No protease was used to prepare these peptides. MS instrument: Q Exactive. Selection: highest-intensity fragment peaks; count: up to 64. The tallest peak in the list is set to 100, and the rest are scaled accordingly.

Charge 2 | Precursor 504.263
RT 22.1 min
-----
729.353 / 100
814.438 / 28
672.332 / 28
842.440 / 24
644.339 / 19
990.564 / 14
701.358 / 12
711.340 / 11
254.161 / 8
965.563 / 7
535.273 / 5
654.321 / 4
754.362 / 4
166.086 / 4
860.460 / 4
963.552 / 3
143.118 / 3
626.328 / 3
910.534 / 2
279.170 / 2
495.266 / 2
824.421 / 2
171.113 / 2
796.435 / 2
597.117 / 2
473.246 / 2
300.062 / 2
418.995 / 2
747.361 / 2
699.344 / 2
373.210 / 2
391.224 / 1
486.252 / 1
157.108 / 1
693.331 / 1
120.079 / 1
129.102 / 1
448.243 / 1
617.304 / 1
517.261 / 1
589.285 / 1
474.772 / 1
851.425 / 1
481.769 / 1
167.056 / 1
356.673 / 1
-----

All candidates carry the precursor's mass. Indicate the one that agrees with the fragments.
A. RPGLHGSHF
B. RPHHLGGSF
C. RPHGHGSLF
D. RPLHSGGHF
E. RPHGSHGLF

E
b and y ions that find a matching peak: 5 for A, 7 for B, 10 for C, 5 for D and 12 for E.

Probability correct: 0.99
Peak annotations:
166.086  y1 +F
279.170  y2 +L
473.246  y4 +HG
617.304  y6 +GS
754.362  y7 +H
254.161  b2 +RP
391.224  b3 +H
448.243  b4 +G
535.273  b5 +S
672.332  b6 +H
729.353  b7 +G
842.440  b8 +L
373.210  b3-H2O
517.261  b5-H2O
654.321  b6-H2O
711.340  b7-H2O
824.421  b8-H2O
644.339  a6
701.358  a7
814.438  a8
143.118  int(GL-CO)
171.113  int(GL)
120.079  imm F